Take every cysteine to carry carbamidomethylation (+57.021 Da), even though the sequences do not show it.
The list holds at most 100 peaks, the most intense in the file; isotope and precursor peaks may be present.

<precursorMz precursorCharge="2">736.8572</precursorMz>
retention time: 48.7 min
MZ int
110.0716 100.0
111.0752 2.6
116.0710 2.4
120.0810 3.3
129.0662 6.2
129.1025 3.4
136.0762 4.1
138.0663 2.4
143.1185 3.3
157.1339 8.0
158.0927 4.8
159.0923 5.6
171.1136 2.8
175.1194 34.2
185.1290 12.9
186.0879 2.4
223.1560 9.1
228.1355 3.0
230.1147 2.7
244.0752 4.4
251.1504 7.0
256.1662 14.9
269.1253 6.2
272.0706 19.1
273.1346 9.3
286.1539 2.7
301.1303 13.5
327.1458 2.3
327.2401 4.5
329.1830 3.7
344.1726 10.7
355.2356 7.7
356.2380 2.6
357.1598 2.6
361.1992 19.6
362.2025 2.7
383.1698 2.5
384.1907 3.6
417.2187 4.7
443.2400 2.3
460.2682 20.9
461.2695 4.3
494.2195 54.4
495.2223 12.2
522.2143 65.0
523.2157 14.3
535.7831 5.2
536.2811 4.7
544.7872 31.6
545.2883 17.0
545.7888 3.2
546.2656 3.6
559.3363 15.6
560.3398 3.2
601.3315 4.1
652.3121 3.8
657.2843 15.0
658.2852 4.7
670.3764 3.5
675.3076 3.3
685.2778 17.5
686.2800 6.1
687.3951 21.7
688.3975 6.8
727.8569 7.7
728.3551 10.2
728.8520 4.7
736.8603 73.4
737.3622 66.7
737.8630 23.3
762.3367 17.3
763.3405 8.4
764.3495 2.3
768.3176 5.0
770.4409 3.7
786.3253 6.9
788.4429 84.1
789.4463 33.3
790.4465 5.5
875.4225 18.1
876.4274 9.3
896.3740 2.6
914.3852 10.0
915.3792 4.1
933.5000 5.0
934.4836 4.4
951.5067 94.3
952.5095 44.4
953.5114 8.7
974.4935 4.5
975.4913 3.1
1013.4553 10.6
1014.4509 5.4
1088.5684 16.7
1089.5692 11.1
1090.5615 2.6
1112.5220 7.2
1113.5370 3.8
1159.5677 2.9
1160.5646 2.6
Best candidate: (pyro)-QCLHYTQVVWR
Probability correct: 0.99
Elemental formula: C67H97N19O17S
Error: -2.2 ppm
Bond coverage: 9 of 10
Measured neutral mass: 1471.700 Da
Peak assignments: 110.0716 immonium H, 111.0752 immonium H isotope, 136.0762 immonium Y, 158.0927 y1-NH3, 159.0923 immonium W, 175.1194 y1, 223.1560 internal LH-CO, 228.1355 internal QV, 230.1147 internal TQ, 244.0752 a2, 251.1504 internal LH, 272.0706 b2, 273.1346 internal HY-CO, 286.1539 internal VW, 301.1303 internal HY, 329.1830 internal TQV, 344.1726 y2-NH3, 357.1598 a3, 361.1992 y2, 362.2025 y2 isotope, 443.2400 y3-NH3, 460.2682 y3, 461.2695 y3 isotope, 494.2195 a4, 495.2223 a4 isotope, 522.2143 b4, 523.2157 b4 isotope, 535.7831 y8-H2O²⁺, 536.2811 y8-H2O²⁺ isotope, 544.7872 y8²⁺, 545.2883 y8²⁺ isotope, 545.7888 y8²⁺ 2nd isotope, 559.3363 y4, 560.3398 y4 isotope, 601.3315 y9²⁺, 657.2843 a5, 658.2852 a5 isotope, 685.2778 b5, 686.2800 b5 isotope, 687.3951 y5, 688.3975 y5 isotope, 727.8569 precursor-H2O²⁺, 728.3551 precursor-H2O²⁺ isotope, 728.8520 precursor-H2O²⁺ 2nd isotope, 736.8603 precursor²⁺, 737.3622 precursor²⁺ isotope, 737.8630 precursor²⁺ 2nd isotope, 768.3176 b6-H2O, 786.3253 b6, 788.4429 y6, 789.4463 y6 isotope, 790.4465 y6 2nd isotope, 896.3740 b7-H2O, 914.3852 b7, 933.5000 y7-H2O, 934.4836 y7-NH3, 951.5067 y7, 952.5095 y7 isotope, 953.5114 y7 2nd isotope, 1013.4553 b8, 1014.4509 b8 isotope, 1088.5684 y8, 1089.5692 y8 isotope, 1112.5220 b9

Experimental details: The peptides come from proteins digested with trypsin. Fragmentation was carried out by HCD, with Q Exactive as the instrument.